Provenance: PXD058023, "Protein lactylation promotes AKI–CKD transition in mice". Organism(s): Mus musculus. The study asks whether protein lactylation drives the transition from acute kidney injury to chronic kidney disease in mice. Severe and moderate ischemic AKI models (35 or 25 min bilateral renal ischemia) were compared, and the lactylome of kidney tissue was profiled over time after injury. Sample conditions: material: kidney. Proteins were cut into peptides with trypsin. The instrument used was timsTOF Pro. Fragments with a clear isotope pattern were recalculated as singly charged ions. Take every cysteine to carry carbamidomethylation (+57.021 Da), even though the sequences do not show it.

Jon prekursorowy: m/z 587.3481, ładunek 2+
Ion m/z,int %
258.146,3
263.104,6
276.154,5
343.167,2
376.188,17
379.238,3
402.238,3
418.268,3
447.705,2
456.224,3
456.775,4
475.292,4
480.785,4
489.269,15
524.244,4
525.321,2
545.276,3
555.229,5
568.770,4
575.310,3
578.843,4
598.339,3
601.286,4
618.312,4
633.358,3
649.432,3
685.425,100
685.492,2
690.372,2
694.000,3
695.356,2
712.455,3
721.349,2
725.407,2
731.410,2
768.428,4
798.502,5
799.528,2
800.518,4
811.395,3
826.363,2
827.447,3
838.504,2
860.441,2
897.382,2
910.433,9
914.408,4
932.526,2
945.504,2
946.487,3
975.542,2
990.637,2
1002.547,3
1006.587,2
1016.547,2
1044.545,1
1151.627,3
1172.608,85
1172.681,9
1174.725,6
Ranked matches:
#1 DFLIPIGK[Lactyl]AK, likely, 80%
#2 DFLIPIGKAK[Lactyl], long shot, 10%
Source protein: Pyruvate dehydrogenase E1 component subunit beta, mitochondrial (Pdhb, Q9D051)
Annotation (first sequence): y6 685.425 | b3 376.188 | b4 489.269 | b2 263.104 | y7 798.502 | parent-NH3++ 578.843 | y4 475.292 | y3 418.268